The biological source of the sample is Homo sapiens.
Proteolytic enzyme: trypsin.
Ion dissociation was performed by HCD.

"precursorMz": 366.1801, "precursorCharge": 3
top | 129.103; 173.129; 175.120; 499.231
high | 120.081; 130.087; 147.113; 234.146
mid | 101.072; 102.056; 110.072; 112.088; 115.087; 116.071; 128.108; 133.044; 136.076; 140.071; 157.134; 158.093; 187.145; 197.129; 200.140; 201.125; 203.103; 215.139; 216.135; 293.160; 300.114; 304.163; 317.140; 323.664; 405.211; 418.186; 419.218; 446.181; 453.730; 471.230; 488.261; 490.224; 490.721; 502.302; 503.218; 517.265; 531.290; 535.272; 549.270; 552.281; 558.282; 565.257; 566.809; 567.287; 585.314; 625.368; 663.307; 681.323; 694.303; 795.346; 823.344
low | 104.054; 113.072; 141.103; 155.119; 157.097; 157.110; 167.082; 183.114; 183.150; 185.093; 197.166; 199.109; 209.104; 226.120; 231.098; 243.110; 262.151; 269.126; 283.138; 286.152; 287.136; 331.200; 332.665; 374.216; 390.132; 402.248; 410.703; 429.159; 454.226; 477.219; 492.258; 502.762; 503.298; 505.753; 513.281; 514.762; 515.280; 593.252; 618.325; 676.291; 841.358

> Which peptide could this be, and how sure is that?
VC[Carbamidomethyl]REFTER - 0.99

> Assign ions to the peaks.
Imm-E at 102.056, Imm-R-NH3 at 112.088, Imm-F at 120.081, Imm-C(cam) at 133.044, y1-H2O at 157.110, y1-NH3 at 158.093, y1 at 175.120, y2-H2O at 286.152, y2-NH3 at 287.136, y2 at 304.163, y3 at 405.211, y6-NH3++ at 410.703, y6++ at 419.218, C[Carbamidomethyl]RE internal at 446.181, y7-H2O++ at 490.224, y7-NH3++ at 490.721, y7++ at 499.231, y4 at 552.281, C[Carbamidomethyl]REF internal at 593.252, y5-H2O at 663.307, y5 at 681.323

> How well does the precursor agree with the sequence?
The calculated m/z is 366.1783, so the error is +4.9 ppm.